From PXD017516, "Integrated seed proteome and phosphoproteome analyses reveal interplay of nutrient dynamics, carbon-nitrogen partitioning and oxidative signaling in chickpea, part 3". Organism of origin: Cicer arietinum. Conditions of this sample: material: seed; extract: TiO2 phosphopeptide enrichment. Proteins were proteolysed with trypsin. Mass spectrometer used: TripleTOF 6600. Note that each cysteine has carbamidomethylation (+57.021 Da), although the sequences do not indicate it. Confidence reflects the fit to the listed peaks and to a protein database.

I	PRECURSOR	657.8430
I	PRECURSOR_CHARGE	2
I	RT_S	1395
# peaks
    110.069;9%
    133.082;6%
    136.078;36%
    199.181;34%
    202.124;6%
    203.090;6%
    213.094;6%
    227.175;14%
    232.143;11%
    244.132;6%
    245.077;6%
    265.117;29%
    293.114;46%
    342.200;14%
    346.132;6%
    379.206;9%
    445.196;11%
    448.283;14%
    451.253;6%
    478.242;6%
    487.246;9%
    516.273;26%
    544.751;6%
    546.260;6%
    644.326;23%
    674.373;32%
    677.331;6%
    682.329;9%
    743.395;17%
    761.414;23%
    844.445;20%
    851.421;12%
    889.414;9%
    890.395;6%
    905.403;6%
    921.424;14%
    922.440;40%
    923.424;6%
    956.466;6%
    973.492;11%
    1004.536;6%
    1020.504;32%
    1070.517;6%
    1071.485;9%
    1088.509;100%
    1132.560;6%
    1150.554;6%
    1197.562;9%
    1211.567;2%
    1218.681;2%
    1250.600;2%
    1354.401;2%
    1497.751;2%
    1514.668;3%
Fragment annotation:
immonium H: 110.069
a2+: 199.181
b2+: 227.175
y2+: 232.143
int(DE): 245.077
b3+: 342.200
y3+: 379.206
int(DETV): 445.196
y8-H2O++: 478.242
y8++: 487.246
y4+: 516.273
y9++: 544.751
y5+: 644.326
y6+: 743.395
y7+: 844.445
y8-NH3+: 956.466
y8+: 973.492
y9-H2O+: 1070.517
y9-NH3+: 1071.485
y9+: 1088.509
Rank 1: LIDETVQHFGR [near certain]
Modifications: none
Calculated mass: 1313.6728 Da
Precursor error: -1.0 ppm
Explained intensity: 46%
Cleavages seen: 8 of 10
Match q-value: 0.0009
Observed mass: 1313.671 Da
Order taken from the database: G10-R11